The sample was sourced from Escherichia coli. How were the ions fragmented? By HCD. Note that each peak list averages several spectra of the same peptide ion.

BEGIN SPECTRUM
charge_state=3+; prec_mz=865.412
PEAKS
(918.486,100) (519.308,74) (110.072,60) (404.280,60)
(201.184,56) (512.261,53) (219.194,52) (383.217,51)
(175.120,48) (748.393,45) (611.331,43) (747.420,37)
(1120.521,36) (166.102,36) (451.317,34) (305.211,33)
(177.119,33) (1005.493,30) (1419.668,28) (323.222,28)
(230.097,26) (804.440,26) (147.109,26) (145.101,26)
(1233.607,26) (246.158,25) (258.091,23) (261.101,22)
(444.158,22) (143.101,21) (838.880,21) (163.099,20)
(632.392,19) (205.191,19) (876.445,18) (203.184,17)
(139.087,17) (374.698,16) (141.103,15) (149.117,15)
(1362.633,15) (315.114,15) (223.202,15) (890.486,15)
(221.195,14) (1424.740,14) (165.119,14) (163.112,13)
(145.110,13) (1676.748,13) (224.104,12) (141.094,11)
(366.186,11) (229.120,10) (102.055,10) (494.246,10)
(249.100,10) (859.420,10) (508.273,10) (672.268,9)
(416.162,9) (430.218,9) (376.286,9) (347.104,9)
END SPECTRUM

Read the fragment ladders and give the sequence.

Charge 3+ and m/z 865.412 put the neutral mass of the precursor at 2593.214 Da.

The y series goes from the C-terminus, and its starting value is water plus a proton (19.018):
y1 175.120: +156.102 = R
y2 246.158: +71.038 = A
y3 383.217: +137.059 = H
y4 512.261: +129.044 = E
y5 611.331: +99.070 = V
y6 748.393: +137.062 = H
y7 876.445: +128.052 = Q
y8 1005.493: +129.048 = E
y9 1120.521: +115.028 = D
y10 1233.607: +113.086 = L/I
y11 1362.633: +129.026 = E
y12 1419.668: +57.035 = G
y ion 1676.748: +257.080 = a gap, left open
From the final y ion to the whole peptide (MH+): 917.47 = a gap, left open

The b series is read from the N-terminus and starts from a proton (1.007):
b1 404.280: +403.273 = V with the terminal +304.21
b2 519.308: +115.028 = D
b3 632.392: +113.084 = L/I
b4 747.420: +115.028 = D
b5 804.440: +57.020 = G
b6 918.486: +114.046 = N

These steps get as far as [iTRAQ8plex]-VDLDGN[257.080]GELDEQHVEHAR, leaving the gaps open. Mass does not tell L from I, so L stands for either.

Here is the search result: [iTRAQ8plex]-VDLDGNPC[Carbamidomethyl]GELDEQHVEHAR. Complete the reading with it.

The gap of 257.080 is PC[Carbamidomethyl], calculated 257.083.
Calculated mass 2593.213 Da; observed 2593.214 Da.

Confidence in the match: 99%
Annotation: 175.120 = y1+, 246.158 = y2+, 383.217 = y3+, 512.261 = y4+, 611.331 = y5+, 748.393 = y6+, 374.698 = y6++, 876.445 = y7+, 1005.493 = y8+, 1120.521 = y9+, 1233.607 = y10+, 1362.633 = y11+, 1419.668 = y12+, 1676.748 = y14+, 838.880 = y14++, 404.280 = b1+, 519.308 = b2+, 632.392 = b3+, 747.420 = b4+, 804.440 = b5+, 918.486 = b6+, 366.186 = y3-NH3+, 494.246 = y4-H2O+, 430.218 = y7-NH3++, 376.286 = a1+, 890.486 = a6+, 859.420 = p-H2O+++, 229.120 = internal-DL, 230.097 = internal-PC[Carbamidomethyl]-CO, 258.091 = internal-PC[Carbamidomethyl], 315.114 = internal-PC[Carbamidomethyl]G, 347.104 = internal-C[Carbamidomethyl]GE, 444.158 = internal-PC[Carbamidomethyl]GE, 672.268 = internal-PC[Carbamidomethyl]GELD, 102.055 = immonium E, 110.072 = immonium H, 305.211 = cleaved tag